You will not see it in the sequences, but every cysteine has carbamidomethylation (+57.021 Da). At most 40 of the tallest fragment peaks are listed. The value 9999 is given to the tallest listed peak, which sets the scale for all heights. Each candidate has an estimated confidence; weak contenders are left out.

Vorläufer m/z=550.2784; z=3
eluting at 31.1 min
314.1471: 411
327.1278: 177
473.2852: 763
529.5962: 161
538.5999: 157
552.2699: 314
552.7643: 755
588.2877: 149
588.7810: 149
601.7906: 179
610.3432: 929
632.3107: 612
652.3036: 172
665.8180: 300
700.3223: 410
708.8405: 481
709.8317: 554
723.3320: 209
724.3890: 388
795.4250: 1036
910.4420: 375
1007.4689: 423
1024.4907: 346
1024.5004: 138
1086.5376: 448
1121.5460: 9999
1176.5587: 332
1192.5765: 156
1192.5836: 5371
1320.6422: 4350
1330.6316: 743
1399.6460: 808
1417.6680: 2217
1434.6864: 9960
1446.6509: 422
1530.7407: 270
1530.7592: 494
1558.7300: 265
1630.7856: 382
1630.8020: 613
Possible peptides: {"TINGAAPNDANHGQLR": "high, 99%"}
Elemental formula: C67H109N25O24
Calculated monoisotopic mass: 1647.8077 Da
Error: +3.4 ppm
Matched intensity: 86%
Source protein: Endolysin (A0AB39AID4)
Residues: 190-205
Observed mass: 1647.813 Da
Peak identities: 314.15 internal-NGAA | 327.13 internal-PND | 473.29 y4 | 552.27 y10-H2O++ | 552.76 y10-NH3++ | 588.29 y11-NH3++ | 588.78 b12++ | 610.34 y5 | 632.31 y12++ | 652.30 y13-NH3++ | 708.84 y14-H2O++ | 724.39 y6 | 795.43 y7 | 910.44 y8 | 1007.47 y9-NH3 | 1024.49 y9 | 1121.55 y10 | 1176.56 b12 | 1192.58 y11 | 1320.64 y13 | 1417.67 y14-NH3 | 1434.69 y14 | 1530.74 y15-NH3

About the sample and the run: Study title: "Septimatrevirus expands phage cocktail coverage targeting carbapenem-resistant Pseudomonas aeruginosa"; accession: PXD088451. The proteins had been digested by trypsin. Instrument | timsTOF HT.